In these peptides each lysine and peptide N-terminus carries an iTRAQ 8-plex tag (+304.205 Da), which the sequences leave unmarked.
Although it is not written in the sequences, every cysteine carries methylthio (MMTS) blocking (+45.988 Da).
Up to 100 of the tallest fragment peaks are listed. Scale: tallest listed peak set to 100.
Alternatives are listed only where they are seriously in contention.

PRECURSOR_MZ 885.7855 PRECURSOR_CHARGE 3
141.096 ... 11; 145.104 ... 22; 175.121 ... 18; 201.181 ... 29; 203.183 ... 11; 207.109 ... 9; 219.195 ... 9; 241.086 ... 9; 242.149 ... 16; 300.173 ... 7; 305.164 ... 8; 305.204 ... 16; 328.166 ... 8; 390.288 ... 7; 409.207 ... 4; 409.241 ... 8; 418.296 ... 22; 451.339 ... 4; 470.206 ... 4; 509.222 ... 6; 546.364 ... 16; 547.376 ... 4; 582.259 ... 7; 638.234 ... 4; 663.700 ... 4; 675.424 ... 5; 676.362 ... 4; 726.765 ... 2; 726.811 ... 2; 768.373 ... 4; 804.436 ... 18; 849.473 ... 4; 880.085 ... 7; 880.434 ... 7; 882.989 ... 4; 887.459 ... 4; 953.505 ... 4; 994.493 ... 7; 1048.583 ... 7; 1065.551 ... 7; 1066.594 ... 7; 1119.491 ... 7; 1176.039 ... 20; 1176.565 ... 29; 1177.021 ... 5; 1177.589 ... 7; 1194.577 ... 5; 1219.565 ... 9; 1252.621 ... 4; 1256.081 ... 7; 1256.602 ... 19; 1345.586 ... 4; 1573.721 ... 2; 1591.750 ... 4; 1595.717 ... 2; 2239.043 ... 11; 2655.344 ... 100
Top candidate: LQEEMLQREEAENTLQSFR - 90%
Precursor error: +2.6 ppm | Backbone bonds with an ion: 8 of 18 | Source protein: Vimentin (VIM, P08670) | Residues: 189-207 | Organism: Homo sapiens | Measured neutral mass: 2654.335 Da | Order not shown by the fragments: M5-L6, Q7-E9, E12-F18
Identified fragments: {"175.12": "y1", "994.49": "y8", "1065.55": "y9", "1194.58": "y10", "418.30": "b1", "546.36": "b2", "804.44": "b4", "1048.58": "b6", "305.16": "y2-NH3", "1176.57": "y10-H2O", "2655.34": "p"}

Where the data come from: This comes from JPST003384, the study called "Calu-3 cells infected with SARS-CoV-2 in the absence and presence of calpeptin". The sample derives from Homo sapiens. Recorded for this sample: strain: Calu-3; material: cells. Digestion: trypsin. Instrument of acquisition: TripleTOF 5600.